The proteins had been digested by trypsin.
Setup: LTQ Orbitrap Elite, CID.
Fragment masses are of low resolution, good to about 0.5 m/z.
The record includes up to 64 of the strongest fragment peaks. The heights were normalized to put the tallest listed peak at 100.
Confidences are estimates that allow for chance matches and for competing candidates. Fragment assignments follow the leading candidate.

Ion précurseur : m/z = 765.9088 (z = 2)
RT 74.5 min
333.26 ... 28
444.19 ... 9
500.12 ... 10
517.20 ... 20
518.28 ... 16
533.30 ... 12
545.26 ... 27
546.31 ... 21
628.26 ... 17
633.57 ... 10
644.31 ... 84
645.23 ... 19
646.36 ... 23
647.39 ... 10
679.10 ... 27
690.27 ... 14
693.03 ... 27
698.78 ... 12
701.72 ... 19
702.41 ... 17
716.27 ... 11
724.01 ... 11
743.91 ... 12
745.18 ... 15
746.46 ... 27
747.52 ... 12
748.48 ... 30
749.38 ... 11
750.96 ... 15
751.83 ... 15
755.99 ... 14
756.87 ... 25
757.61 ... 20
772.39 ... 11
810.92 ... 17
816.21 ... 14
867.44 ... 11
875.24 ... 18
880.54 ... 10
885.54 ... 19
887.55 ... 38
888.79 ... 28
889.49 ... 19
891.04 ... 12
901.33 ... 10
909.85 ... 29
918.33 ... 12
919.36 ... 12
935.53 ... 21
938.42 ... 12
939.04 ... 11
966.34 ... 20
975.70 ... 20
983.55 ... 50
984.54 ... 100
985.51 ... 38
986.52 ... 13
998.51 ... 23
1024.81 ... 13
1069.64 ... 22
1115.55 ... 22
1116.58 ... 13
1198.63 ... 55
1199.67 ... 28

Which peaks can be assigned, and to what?
y2 at 333.26, y4 at 533.30, y5 at 646.36, y7 at 887.55, b5 at 644.31, b6 at 772.39, b7 at 885.54, b8 at 998.51, b9 at 1069.64, b10 at 1198.63, b7-H2O at 867.44, y3-H2O or y7(2+) at 444.19, prec-H2O(2+) at 756.87, b5+i at 645.23, y5+i at 647.39, b10+i at 1199.67

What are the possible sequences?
{"(-17.03)-QRNFDKILAEWK": 0.99}

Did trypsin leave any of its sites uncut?
After R2 and K6; 2 in total.

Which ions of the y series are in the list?
y2, y4, y5 and y7.